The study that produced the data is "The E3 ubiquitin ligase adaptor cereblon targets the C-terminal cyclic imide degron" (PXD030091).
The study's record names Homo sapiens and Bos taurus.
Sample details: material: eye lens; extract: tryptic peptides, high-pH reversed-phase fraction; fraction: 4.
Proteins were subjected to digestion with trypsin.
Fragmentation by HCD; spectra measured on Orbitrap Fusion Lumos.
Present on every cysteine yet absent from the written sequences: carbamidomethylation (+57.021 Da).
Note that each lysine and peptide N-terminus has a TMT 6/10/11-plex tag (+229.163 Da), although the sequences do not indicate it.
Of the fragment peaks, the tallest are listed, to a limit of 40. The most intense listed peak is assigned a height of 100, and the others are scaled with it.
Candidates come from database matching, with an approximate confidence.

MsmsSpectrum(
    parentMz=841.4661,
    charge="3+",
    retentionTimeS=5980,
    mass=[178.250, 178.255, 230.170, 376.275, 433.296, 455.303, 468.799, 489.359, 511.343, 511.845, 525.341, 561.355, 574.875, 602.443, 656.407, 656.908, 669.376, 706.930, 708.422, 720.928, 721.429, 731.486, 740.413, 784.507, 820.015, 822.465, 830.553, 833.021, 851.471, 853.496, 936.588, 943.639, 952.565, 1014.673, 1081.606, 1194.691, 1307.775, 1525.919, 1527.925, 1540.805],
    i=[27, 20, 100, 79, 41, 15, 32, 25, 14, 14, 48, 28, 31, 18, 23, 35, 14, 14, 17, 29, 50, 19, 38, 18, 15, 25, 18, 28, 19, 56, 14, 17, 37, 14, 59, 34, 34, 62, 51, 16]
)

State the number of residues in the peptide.
It has 15 residues.

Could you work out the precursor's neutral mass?
M = (m/z − 1.00728) × 3 = 2521.376 Da.

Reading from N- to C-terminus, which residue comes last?
Lysine (K)

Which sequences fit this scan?
SYKVIVYEMENFQGK
How sure: 0.99

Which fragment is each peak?
tag ion (230.170), y1+ (376.275), y2+ (433.296), b4++ (468.799), b5++ (525.341), y3+ (561.355), b6++ (574.875), b7++ (656.407), b7++ isotope (656.908), y4+ (708.422), b8++ (720.928), y5+ (822.465), b4+ (936.588)

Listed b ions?
b4, b5, b6, b7 and b8.